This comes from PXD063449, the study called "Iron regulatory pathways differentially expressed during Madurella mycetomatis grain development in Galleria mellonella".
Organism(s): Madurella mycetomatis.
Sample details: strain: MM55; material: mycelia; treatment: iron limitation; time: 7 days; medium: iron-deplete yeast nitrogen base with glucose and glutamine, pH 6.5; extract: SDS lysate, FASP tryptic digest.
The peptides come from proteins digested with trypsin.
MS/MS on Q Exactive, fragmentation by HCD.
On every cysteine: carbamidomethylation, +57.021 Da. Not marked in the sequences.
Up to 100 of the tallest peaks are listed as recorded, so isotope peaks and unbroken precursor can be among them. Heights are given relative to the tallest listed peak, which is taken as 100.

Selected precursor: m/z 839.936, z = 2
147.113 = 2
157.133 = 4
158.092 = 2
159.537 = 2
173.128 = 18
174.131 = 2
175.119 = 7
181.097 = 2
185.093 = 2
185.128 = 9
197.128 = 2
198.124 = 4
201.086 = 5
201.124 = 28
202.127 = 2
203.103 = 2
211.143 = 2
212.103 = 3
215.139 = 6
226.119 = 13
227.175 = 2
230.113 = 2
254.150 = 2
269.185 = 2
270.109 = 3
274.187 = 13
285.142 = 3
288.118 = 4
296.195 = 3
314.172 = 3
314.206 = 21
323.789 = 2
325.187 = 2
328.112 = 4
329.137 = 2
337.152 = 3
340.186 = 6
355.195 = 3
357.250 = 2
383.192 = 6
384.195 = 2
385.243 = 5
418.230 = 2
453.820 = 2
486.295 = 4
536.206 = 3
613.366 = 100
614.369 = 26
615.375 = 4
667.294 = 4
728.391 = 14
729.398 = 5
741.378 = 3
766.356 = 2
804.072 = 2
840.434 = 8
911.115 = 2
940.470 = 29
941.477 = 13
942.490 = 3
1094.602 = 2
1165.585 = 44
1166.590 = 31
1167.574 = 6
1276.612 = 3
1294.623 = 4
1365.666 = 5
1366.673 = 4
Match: SLLAEPQPDDPLEVR
Estimated probability: 0.99
Molecular formula: C73H119N19O26; Intensity explained: 82%; Residues the ladder does not order: S1-L2, P6-Q7, P8-D9, P11-E13
Fragment matches: 613.37 = y5, 1165.59 = y10, 1166.59 = y10 isotope, 940.47 = y8, 201.12 = b2, 614.37 = y5 isotope, 314.21 = b3, 173.13 = a2, 728.39 = y6, 274.19 = y2, 941.48 = y8 isotope, 226.12 = internal PQ, 185.13 = internal LA, 175.12 = y1, 340.19 = internal PLE, 729.40 = y6 isotope, 1365.67 = y12, 385.24 = b4, 201.09 = internal AE, 157.13 = internal LA-CO, 1294.62 = y11, 667.29 = internal PDDPLE, 615.38 = y5 2nd isotope, 198.12 = internal PQ-CO, 1366.67 = y12 isotope, 328.11 = internal PDD, 314.17 = internal LAE, 296.20 = b3-H2O, 1276.61 = y11-H2O, 202.13 = b2 isotope, 211.14 = internal PL, 357.25 = a4, 227.18 = internal LL, 158.09 = y1-NH3, 174.13 = a2 isotope